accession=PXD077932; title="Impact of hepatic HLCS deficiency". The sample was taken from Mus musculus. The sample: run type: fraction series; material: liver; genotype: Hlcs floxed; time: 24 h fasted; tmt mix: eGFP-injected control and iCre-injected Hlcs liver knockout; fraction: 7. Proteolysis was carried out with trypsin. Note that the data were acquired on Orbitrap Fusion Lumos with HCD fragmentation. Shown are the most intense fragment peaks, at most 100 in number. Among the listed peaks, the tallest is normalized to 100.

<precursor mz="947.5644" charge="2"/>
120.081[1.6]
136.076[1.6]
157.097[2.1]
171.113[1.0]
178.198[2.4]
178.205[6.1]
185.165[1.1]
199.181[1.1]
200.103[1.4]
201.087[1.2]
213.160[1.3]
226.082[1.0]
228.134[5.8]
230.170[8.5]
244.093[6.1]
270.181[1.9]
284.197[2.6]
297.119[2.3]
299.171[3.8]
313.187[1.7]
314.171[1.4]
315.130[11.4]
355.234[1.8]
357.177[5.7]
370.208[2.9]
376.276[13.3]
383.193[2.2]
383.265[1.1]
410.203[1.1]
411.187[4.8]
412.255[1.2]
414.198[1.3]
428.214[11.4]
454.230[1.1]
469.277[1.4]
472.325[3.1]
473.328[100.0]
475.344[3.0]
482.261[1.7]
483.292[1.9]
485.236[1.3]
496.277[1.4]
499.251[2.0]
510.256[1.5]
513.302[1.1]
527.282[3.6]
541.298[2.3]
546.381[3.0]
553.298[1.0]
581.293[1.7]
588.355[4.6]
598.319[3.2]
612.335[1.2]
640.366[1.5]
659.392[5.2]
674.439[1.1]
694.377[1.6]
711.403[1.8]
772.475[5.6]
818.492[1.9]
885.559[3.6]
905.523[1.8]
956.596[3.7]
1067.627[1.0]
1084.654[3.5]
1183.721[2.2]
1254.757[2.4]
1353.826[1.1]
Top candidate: INEAIVAVQAIIADPK(tmt), firm, 99%
Matched intensity: 81% | Cleavages seen: 14 of 15 | Protein match: RNA transcription, translation and transport factor protein (RTRAF, Q9CQE8) | Observed mass: 1893.114 Da
Ion assignments: int. VA = 171.113, int. IV-CO = 185.165, int. QA = 200.103, int. EA = 201.087, int. IV = 213.160, int. NE-H2O = 226.082, b(2) = 228.134, tag ion = 230.170, int. NE = 244.093, int. VAV = 270.181, int. AIV = 284.197, int. NEA-H2O = 297.119, int. AVQ = 299.171, int. QAI = 313.187, int. EAI = 314.171, int. NEA = 315.130, int. AIVA = 355.234, b(3) = 357.177, int. AVQA = 370.208, y(1) = 376.276, int. IVAV = 383.265, b(4)-H2O = 410.203, b(4)-NH3 = 411.187, int. VQAI = 412.255, b(4) = 428.214, y(2) = 473.328, a(5) = 513.302, b(5) = 541.298, y(3) = 588.355, b(6) = 640.366, y(4) = 659.392, b(7)-NH3 = 694.377, b(7) = 711.403, y(5) = 772.475, y(6) = 885.559, y(7) = 956.596, y(8)-NH3 = 1067.627, y(8) = 1084.654, y(9) = 1183.721, y(10) = 1254.757, y(11) = 1353.826